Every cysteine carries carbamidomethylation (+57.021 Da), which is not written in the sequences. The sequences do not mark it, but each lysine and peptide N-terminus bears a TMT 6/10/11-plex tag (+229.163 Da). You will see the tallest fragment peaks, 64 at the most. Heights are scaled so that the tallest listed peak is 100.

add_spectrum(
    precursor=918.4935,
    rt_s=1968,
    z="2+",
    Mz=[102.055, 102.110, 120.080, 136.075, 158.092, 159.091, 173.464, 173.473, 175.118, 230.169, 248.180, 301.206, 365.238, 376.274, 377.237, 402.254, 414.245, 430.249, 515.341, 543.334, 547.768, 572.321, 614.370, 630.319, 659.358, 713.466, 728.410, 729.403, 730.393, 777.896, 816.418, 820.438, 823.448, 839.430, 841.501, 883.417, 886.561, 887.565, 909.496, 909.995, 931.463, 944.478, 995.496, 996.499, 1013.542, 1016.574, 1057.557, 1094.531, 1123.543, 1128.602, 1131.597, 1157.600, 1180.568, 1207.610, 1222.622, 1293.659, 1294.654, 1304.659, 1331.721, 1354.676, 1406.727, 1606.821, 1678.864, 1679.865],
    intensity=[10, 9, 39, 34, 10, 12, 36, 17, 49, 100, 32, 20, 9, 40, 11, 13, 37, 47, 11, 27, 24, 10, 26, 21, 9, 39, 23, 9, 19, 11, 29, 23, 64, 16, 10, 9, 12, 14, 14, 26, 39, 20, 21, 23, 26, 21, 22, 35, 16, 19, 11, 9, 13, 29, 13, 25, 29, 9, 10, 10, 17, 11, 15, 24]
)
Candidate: AEIANLGDSGFLMLR
Conf.: 99%
Formula: C78[13C]4H135N20[15N]O24S
Mass error: -4.9 ppm
Intensity explained: 45%
Backbone bonds with an ion: 10 of 14
Organism: Chaetomium thermophilum
Observed mass: 1834.972 Da
Order taken from the database: G7-D8, S9-G10, L12-L14
Ion assignments:
102.055 immonium E
120.080 immonium F
158.092 y1-17
175.118 y1
230.169 intact tag
301.206 b1
402.254 a2
430.249 b2
515.341 a3
543.334 b3
614.370 b4
728.410 b5
823.448 y7
841.501 b6
909.496 prec-18^2+
909.995 prec-18^2+ M+1
995.496 y9
996.499 y9 M+1
1013.542 b8
1157.600 b10
1222.622 y11
1293.659 y12
1294.654 y12 M+1
1304.659 b11

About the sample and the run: organism=Thermochaetoides thermophila. Sample conditions: strain: CGMCC 3.17990; material: mycelium; medium: CCM medium; time: 3 days growth; temperature: 30, 50 and 55 °C mixed in one TMT set; fraction: 12. Digestion of the proteins employed trypsin. Run on Q Exactive Plus, fragmented with HCD.